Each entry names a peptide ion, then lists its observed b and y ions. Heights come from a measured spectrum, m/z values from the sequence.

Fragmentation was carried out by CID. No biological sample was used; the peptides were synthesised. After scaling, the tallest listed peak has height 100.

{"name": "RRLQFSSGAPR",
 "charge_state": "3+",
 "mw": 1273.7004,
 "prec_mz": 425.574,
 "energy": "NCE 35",
 "ms2": [[157.108, 12, "b2++"], [172.108, 2, "y3++"], [175.119, 51, "y1"], [213.650, 8, "b3++"], [244.135, 6, "y5++"], [272.172, 17, "y2"], [277.680, 14, "b4++"], [287.651, 4, "y6++"], [313.210, 9, "b2"], [343.209, 18, "y3"], [351.214, 12, "b5++"], [361.185, 4, "y7++"], [394.730, 18, "b6++"], [400.230, 73, "y4"], [426.294, 5, "b3"], [438.246, 6, "b7++"], [466.757, 49, "b8++"], [481.756, 23, "y9++"], [487.262, 94, "y5"], [502.275, 100, "b9++"], [550.802, 25, "b10++"], [554.352, 3, "b4"], [559.807, 46, "y10++"], [574.294, 70, "y6"], [701.421, 13, "b5"], [721.363, 17, "y7"], [788.453, 1, "b6"], [849.421, 3, "y8"], [875.485, 1, "b7"], [932.506, 2, "b8"], [962.505, 9, "y9"], [1003.543, 1, "b9"]]}

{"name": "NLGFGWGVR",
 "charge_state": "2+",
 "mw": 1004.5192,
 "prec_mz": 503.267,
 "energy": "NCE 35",
 "ms2": [[175.119, 3, "y1"], [228.134, 26, "b2"], [259.148, 1, "y4++"], [274.187, 2, "y2"], [285.156, 11, "b3"], [331.209, 9, "y3"], [361.193, 1, "y6++"], [389.703, 1, "y7++"], [432.224, 15, "b4"], [446.245, 8, "y8++"], [489.246, 3, "b5"], [517.288, 6, "y4"], [574.310, 34, "y5"], [675.325, 5, "b6"], [721.378, 18, "y6"], [732.346, 1, "b7"], [778.399, 100, "y7"], [831.415, 3, "b8"], [891.484, 1, "y8"]]}

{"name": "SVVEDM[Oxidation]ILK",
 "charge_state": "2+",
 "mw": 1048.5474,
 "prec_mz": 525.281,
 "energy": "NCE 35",
 "ms2": [[187.108, 22, "b2"], [260.197, 3, "y2"], [286.176, 10, "b3"], [373.281, 2, "y3"], [382.697, 1, "y6++"], [415.219, 5, "b4"], [432.231, 67, "y7++"], [481.765, 1, "y8++"], [520.316, 1, "y4"], [635.343, 12, "y5"], [677.281, 1, "b6"], [764.386, 34, "y6"], [790.365, 3, "b7"], [863.454, 100, "y7"], [903.449, 14, "b8"]]}

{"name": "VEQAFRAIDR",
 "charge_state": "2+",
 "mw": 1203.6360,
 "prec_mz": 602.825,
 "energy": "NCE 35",
 "ms2": [[175.119, 14, "y1"], [229.118, 4, "b2"], [290.146, 4, "y2"], [315.688, 1, "y5++"], [357.177, 6, "b3"], [366.195, 1, "b6++"], [389.222, 2, "y6++"], [401.714, 1, "b7++"], [403.230, 4, "y3"], [424.741, 3, "y7++"], [428.214, 2, "b4"], [458.256, 1, "b8++"], [474.267, 12, "y4"], [488.770, 92, "y8++"], [515.769, 1, "b9++"], [553.291, 6, "y9++"], [575.282, 2, "b5"], [630.368, 1, "y5"], [731.383, 7, "b6"], [777.437, 1, "y6"], [802.421, 10, "b7"], [848.474, 1, "y7"], [915.505, 7, "b8"], [976.532, 1, "y8"], [1030.532, 100, "b9"]]}

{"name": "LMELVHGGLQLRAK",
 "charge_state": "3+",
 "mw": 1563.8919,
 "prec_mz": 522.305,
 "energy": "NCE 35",
 "ms2": [[218.150, 1, "y2"], [244.171, 1, "y4++"], [245.132, 6, "b2"], [308.200, 1, "y5++"], [362.197, 1, "b6++"], [364.742, 1, "y6++"], [374.174, 4, "b3"], [374.251, 4, "y3"], [393.253, 1, "y7++"], [421.764, 3, "y8++"], [475.760, 1, "b9++"], [487.258, 2, "b4"], [487.335, 2, "y4"], [490.293, 11, "y9++"], [539.789, 6, "b10++"], [539.828, 6, "y10++"], [586.327, 1, "b5"], [596.331, 9, "b11++"], [596.370, 9, "y11++"], [615.394, 1, "y5"], [660.891, 100, "y12++"], [674.382, 1, "b12++"], [709.900, 1, "b13++"], [723.386, 1, "b6"], [726.411, 25, "y13++"], [728.478, 1, "y6"], [780.407, 1, "b7"], [785.499, 1, "y7"], [837.429, 1, "b8"], [842.521, 1, "y8"], [950.513, 1, "b9"], [979.580, 1, "y9"], [1078.571, 1, "b10"], [1078.648, 1, "y10"], [1191.655, 1, "b11"], [1191.732, 1, "y11"]]}

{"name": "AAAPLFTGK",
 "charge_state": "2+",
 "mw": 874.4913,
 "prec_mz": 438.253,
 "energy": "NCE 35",
 "ms2": [[143.081, 17, "b2"], [147.113, 1, "y1"], [204.134, 1, "y2"], [214.119, 34, "b3"], [283.171, 1, "y5++"], [305.182, 2, "y3"], [311.171, 1, "b4"], [331.697, 31, "y6++"], [367.216, 78, "y7++"], [402.734, 1, "y8++"], [424.255, 3, "b5"], [452.250, 3, "y4"], [565.334, 2, "y5"], [571.324, 2, "b6"], [662.387, 100, "y6"], [672.372, 2, "b7"], [729.393, 1, "b8"], [733.424, 51, "y7"], [804.461, 1, "y8"]]}

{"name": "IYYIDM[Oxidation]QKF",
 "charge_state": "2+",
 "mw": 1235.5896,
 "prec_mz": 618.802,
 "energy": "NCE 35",
 "ms2": [[277.155, 37, "b2"], [285.141, 1, "y4++"], [294.181, 3, "y2"], [342.655, 1, "y5++"], [399.197, 1, "y6++"], [422.240, 2, "y3"], [440.218, 27, "b3"], [480.728, 16, "y7++"], [536.263, 29, "b8++"], [553.302, 12, "b4"], [562.260, 7, "y8++"], [569.275, 11, "y4"], [668.329, 8, "b5"], [684.302, 32, "y5"], [797.386, 33, "y6"], [815.364, 3, "b6"], [943.423, 19, "b7"], [960.450, 100, "y7"], [1071.518, 9, "b8"], [1123.513, 5, "y8"]]}

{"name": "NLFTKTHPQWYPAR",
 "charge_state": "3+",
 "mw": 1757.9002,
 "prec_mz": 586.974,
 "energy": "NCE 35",
 "ms2": [[172.108, 1, "y3++"], [175.119, 1, "y1"], [228.134, 4, "b2"], [246.156, 1, "y2"], [343.209, 3, "y3"], [346.679, 1, "y5++"], [353.200, 1, "b6++"], [375.203, 6, "b3"], [459.235, 38, "y7++"], [470.256, 1, "b8++"], [476.250, 2, "b4"], [506.272, 4, "y4"], [527.765, 2, "y8++"], [534.285, 4, "b9++"], [578.288, 24, "y9++"], [604.345, 1, "b5"], [642.336, 7, "y10++"], [692.352, 36, "y5"], [692.860, 36, "y11++"], [705.393, 1, "b6"], [708.857, 1, "b11++"], [757.383, 7, "b12++"], [766.394, 100, "y12++"], [792.902, 2, "b13++"], [820.410, 2, "y6"], [822.936, 1, "y13++"], [842.452, 16, "b7"], [917.463, 4, "y7"], [939.505, 1, "b8"], [1054.522, 1, "y8"], [1067.563, 1, "b9"], [1155.569, 1, "y9"]]}

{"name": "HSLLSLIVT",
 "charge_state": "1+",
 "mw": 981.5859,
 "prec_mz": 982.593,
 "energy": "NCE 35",
 "ms2": [[332.218, 1, "y3"], [338.182, 1, "b3"], [451.266, 5, "b4"], [532.334, 1, "y5"], [538.298, 3, "b5"], [645.418, 1, "y6"], [651.382, 20, "b6"], [758.502, 1, "y7"], [764.466, 67, "b7"], [845.534, 27, "y8"], [863.535, 100, "b8"]]}

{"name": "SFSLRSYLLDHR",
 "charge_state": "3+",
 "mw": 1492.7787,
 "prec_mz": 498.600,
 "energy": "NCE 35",
 "ms2": [[156.593, 2, "y2++"], [175.119, 2, "y1"], [214.106, 1, "y3++"], [235.108, 9, "b2"], [270.648, 5, "y4++"], [296.166, 1, "b5++"], [312.178, 28, "y2"], [322.140, 1, "b3"], [327.190, 3, "y5++"], [339.682, 1, "b6++"], [408.722, 1, "y6++"], [421.214, 3, "b7++"], [427.205, 14, "y3"], [435.224, 1, "b4"], [452.238, 2, "y7++"], [477.756, 4, "b8++"], [530.288, 2, "y8++"], [534.298, 1, "b9++"], [540.289, 19, "y4"], [586.830, 3, "y9++"], [591.325, 3, "b5"], [630.346, 100, "y10++"], [653.373, 8, "y5"], [660.341, 2, "b11++"], [678.357, 1, "b6"], [703.881, 4, "y11++"], [816.436, 1, "y6"], [841.420, 5, "b7"], [903.468, 1, "y7"], [954.504, 5, "b8"], [1067.588, 1, "b9"], [1182.615, 2, "b10"]]}

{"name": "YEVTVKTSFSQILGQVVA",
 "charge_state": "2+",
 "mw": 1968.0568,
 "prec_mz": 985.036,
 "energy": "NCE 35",
 "ms2": [[288.192, 2, "y3"], [293.113, 2, "b2"], [392.182, 5, "b3"], [416.250, 2, "y4"], [473.272, 4, "y5"], [493.229, 4, "b4"], [528.274, 2, "b9++"], [571.790, 1, "b10++"], [586.356, 7, "y6"], [592.298, 9, "b5"], [635.819, 4, "b11++"], [689.390, 2, "y13++"], [692.361, 3, "b12++"], [699.440, 9, "y7"], [720.393, 7, "b6"], [777.414, 9, "b14++"], [789.448, 17, "y15++"], [821.440, 8, "b7"], [827.499, 12, "y8"], [841.443, 28, "b15++"], [890.978, 100, "b16++"], [903.504, 10, "y17++"], [908.472, 9, "b8"], [914.531, 10, "y9"], [940.512, 28, "b17++"], [1055.541, 12, "b9"], [1061.599, 9, "y10"], [1142.573, 7, "b10"], [1148.631, 5, "y11"], [1249.679, 4, "y12"], [1270.631, 8, "b11"], [1377.774, 12, "y13"], [1383.715, 18, "b12"], [1476.842, 3, "y14"], [1496.800, 26, "b13"], [1553.821, 8, "b14"], [1577.890, 3, "y15"], [1676.958, 1, "y16"], [1681.880, 4, "b15"], [1780.948, 1, "b16"], [1880.016, 1, "b17"]]}